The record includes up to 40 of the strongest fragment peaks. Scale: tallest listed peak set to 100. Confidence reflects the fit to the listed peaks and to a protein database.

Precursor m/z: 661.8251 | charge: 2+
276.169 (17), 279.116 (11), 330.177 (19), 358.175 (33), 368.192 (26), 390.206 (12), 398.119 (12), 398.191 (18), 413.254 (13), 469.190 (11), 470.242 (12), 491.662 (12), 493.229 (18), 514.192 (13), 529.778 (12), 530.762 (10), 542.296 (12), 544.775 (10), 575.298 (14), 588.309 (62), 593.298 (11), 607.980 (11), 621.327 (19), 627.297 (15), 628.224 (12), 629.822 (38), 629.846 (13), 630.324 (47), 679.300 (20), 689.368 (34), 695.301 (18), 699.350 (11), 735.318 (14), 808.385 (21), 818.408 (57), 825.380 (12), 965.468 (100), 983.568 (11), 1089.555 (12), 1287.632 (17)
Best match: M[Oxidation]PLFETPTGWK [0.99]
PTMs: oxidation on M1 | Molecular formula: C62H91N13O17S | Theoretical neutral mass: 1321.6377 Da | Explained intensity: 48% | Bond coverage: 5 of 10
Peak labels:
a3+	330.177
b3+	358.175
y3+	390.206
y5+	588.309
parent-CH4SO++	629.822
parent-CH4SO++ 13C	630.324
y6+	689.368
y7+	818.408
y8+	965.468

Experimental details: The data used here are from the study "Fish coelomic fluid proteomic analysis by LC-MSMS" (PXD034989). Enzyme: trypsin. The peptides were measured on timsTOF Pro.